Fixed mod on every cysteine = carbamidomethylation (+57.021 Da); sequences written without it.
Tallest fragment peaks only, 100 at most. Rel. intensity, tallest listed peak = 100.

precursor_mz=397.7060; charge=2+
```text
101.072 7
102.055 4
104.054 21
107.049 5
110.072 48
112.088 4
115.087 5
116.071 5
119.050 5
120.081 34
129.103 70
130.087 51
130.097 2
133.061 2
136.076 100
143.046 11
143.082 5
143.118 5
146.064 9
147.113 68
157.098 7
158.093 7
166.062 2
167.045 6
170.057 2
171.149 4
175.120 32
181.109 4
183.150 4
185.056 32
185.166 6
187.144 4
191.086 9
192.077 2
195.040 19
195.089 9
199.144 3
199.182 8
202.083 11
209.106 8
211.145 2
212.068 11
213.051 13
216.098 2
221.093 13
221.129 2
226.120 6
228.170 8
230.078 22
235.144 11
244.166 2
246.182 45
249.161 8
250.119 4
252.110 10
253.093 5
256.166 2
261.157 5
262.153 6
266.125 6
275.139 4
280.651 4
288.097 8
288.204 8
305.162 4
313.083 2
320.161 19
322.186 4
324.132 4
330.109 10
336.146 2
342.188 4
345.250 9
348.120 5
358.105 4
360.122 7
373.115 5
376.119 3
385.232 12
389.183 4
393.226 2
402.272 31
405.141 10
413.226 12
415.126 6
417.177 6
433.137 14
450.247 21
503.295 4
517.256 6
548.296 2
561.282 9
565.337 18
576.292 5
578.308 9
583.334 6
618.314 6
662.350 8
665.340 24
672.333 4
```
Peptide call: DNYGVVK
Estimated probability: 99%
Modifications: none; Formula: C35H55N9O12; Calculated mass: 793.3970 Da; Mass error: +0.5 ppm; Bonds covered: 5 of 6; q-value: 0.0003; From protein: Aspartate--tRNA ligase, cytoplasmic (NCU00915, Q7SFD2); Measured neutral mass: 793.397 Da; Residues whose order the peaks leave open: D1-N2
Peak identities:
y1 147.113
y2 246.182
y3 345.250
y4 402.272
y5 565.337
b2 230.078
y1-H2O 129.103
y1-NH3 130.087
y2-H2O 228.170
y6-NH3 662.350
b2-H2O 212.068
b2-NH3 213.051
b3-NH3 376.119
b4-NH3 433.137
a2 202.083
GVV internal 256.166
YGV internal 320.161
immonium Y 136.076

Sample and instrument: The sample analysed here came from Neurospora crassa. Proteins were subjected to digestion with trypsin. MS instrument: Q Exactive.